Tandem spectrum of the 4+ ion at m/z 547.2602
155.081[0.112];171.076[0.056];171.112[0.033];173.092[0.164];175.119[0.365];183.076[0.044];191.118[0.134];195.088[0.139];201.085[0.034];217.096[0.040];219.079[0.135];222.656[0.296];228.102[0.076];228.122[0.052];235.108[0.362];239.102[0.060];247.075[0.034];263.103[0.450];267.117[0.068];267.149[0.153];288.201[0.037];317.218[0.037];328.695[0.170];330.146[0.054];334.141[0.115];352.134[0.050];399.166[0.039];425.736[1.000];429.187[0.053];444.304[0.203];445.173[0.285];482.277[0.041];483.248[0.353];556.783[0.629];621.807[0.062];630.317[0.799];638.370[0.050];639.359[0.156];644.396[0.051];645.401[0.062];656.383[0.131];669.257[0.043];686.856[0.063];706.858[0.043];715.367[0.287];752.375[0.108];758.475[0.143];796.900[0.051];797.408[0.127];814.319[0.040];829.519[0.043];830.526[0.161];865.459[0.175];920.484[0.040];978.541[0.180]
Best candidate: EAFDMYGIFFDGHPDLRR
Confidence: very strong
Chemical formula: C100H140N26O28S; Intensity explained: 75%; Bond coverage: 11 of 17; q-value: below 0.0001; Taxon: Caulobacter vibrioides; Precursor neutral mass: 2185.012 Da; Residues the ladder does not order: E1-A2, F3-M5, G12-H13, P14-D15, L16-R17
Interpreted peaks:
171.112,internal GI
173.092,a(2)+
175.119,y(1)+
183.076,b(2)-H2O+
195.088,internal GH
201.085,b(2)+
219.079,internal DM-CO
222.656,y(3)++
235.108,internal FD-CO
247.075,internal DM
263.103,internal FD
328.695,y(5)++
330.146,b(3)-H2O+
334.141,internal AFD
352.134,internal MYG
425.736,y(7)++
444.304,y(3)+
445.173,b(4)-H2O+
483.248,y(8)++
556.783,y(9)++
621.807,y(10)-NH3++
630.317,y(10)++
638.370,y(5)-H2O+
639.359,y(5)-NH3+
656.383,y(5)+
686.856,y(11)++
706.858,y(12)-NH3++
715.367,y(12)++
796.900,y(13)++

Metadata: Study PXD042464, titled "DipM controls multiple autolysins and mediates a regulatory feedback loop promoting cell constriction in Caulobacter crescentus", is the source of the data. Derived from Caulobacter vibrioides. Sample details: strain: NA1000 derivative; material: cells; extract: anti-FLAG co-immunoprecipitation after formaldehyde crosslinking. The digestion used trypsin. The fragmentation method was HCD, and the measurements were made on Q Exactive Plus.